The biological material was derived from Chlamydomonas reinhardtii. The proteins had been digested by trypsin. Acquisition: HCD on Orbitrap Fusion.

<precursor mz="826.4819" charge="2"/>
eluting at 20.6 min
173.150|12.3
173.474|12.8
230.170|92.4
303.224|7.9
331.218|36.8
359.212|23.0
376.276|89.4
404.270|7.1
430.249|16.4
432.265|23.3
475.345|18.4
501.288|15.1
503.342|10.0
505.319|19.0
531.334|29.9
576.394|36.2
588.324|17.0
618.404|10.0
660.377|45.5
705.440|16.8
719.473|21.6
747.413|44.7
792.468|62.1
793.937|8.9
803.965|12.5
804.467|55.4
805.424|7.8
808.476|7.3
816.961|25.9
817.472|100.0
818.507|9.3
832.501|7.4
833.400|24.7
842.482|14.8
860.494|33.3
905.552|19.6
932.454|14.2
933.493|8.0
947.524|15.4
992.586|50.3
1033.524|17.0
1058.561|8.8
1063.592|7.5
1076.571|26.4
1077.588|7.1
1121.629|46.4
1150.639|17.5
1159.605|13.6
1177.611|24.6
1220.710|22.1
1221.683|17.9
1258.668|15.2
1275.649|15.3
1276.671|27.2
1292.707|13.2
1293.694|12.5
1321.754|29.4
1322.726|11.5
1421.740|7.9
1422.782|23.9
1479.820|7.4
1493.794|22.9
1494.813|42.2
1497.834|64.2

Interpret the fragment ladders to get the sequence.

At charge 2+, a precursor m/z of 826.4819 gives a neutral mass of 1650.949 Da.

y series, read from the C-terminus, starting from water plus a proton (19.018):
y1 376.276: +357.258 = K(+229.16)
y2 475.345: +99.069 = V
y3 576.394: +101.049 = T
y4 705.440: +129.046 = E
y5 792.468: +87.028 = S
y6 905.552: +113.084 = L/I
y7 992.586: +87.034 = S
y8 1121.629: +129.043 = E
y9 1220.710: +99.081 = V
y10 1321.754: +101.044 = T
Remainder from the last y ion to MH+: 330.20 = T with the terminal +229.16

b series, read from the N-terminus, starting from a proton (1.007):
b1 331.218: +330.211 = T with the terminal +229.16
b2 432.265: +101.047 = T
b3 531.334: +99.069 = V
b4 660.377: +129.043 = E
b5 747.413: +87.036 = S
b6 860.494: +113.081 = L/I
b7 947.524: +87.030 = S
b8 1076.571: +129.047 = E
b9 1177.611: +101.040 = T
b10 1276.671: +99.060 = V
From the last b ion to the whole peptide (MH+ - H2O): 357.27 = K(+229.16)

The matching peptide is [+229.1629]-TTVESISETVK[+229.1629]; 1650.945 Da is its calculated mass. The masses do not tell L from I, so that choice is not read from the ladders.

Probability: 0.99
Fragment annotation: 230.170 (intact tag); 303.224 (a_1); 331.218 (b_1); 376.276 (y_1); 404.270 (a_2); 432.265 (b_2); 475.345 (y_2); 503.342 (a_3); 531.334 (b_3); 576.394 (y_3); 660.377 (b_4); 705.440 (y_4); 747.413 (b_5); 792.468 (y_5); 817.472 (precursor-18^2+); 832.501 (a_6); 842.482 (b_6-18); 860.494 (b_6); 905.552 (y_6); 947.524 (b_7); 992.586 (y_7); 1058.561 (b_8-18); 1076.571 (b_8); 1121.629 (y_8); 1159.605 (b_9-18); 1177.611 (b_9); 1220.710 (y_9); 1258.668 (b_10-18); 1276.671 (b_10); 1321.754 (y_10)